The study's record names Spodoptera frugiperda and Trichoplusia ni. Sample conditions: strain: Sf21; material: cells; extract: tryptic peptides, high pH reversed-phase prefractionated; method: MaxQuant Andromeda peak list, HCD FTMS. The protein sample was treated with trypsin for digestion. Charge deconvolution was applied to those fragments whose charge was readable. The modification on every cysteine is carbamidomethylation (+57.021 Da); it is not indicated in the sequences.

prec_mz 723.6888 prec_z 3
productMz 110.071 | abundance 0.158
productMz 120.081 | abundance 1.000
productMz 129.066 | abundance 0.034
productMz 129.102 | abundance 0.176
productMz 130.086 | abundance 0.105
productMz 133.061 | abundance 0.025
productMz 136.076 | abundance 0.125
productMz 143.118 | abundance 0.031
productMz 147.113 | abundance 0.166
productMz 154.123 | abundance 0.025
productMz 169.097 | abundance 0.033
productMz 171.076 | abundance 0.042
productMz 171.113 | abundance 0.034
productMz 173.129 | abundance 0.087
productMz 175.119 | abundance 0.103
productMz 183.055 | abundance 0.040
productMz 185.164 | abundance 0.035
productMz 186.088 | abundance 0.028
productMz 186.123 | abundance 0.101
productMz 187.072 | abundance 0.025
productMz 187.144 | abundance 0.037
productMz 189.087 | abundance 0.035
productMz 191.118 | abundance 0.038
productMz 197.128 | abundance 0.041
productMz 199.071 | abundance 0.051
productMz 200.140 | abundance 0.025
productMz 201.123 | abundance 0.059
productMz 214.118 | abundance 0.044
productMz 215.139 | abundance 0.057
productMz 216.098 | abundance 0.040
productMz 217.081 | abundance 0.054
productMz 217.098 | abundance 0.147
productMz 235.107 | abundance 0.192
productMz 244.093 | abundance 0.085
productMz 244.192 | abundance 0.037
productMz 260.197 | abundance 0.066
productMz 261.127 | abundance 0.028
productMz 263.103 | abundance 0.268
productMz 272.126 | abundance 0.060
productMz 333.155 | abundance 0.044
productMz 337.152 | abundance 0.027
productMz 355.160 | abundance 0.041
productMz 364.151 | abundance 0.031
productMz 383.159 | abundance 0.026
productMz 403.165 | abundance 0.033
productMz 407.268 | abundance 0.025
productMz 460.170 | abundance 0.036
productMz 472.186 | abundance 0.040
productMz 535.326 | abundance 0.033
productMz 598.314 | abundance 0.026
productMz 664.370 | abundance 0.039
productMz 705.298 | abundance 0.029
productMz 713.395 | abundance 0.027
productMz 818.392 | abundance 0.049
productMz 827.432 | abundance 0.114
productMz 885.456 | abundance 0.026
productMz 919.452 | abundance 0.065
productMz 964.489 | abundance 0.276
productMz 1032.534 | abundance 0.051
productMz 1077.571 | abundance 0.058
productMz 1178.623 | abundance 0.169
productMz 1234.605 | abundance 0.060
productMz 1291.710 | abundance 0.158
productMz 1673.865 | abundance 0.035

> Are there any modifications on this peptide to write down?
No modifications to list.

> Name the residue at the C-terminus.
Lysine (K)

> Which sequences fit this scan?
FDTDQDGVITIHYEQFLK, probability 99%

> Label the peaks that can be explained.
Imm-F = 120.081; y7 = 964.489; b2 = 263.103; a2 = 235.107; y1-H2O = 129.102; y9 = 1178.623; y1 = 147.113; Imm-H = 110.071; y10 = 1291.710; Imm-Y = 136.076; y6 = 827.432; y1-NH3 = 130.086; internal DQ = 244.093; y2 = 260.197; internal DGV = 272.126; y8 = 1077.571; internal IT = 215.139; internal DT = 217.081; internal DT-H2O = 199.071; internal IT-H2O = 197.128; internal DQ-CO = 216.098; y5 = 664.370; internal IT-CO = 187.144; internal DTDQ = 460.170; internal DT-CO = 189.087; y14-NH3 = 1673.865; y4 = 535.326; b3 = 364.151; y3 = 407.268

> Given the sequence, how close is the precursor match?
A theoretical m/z of 723.6881 puts the error at +0.9 ppm.

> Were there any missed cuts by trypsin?
None present.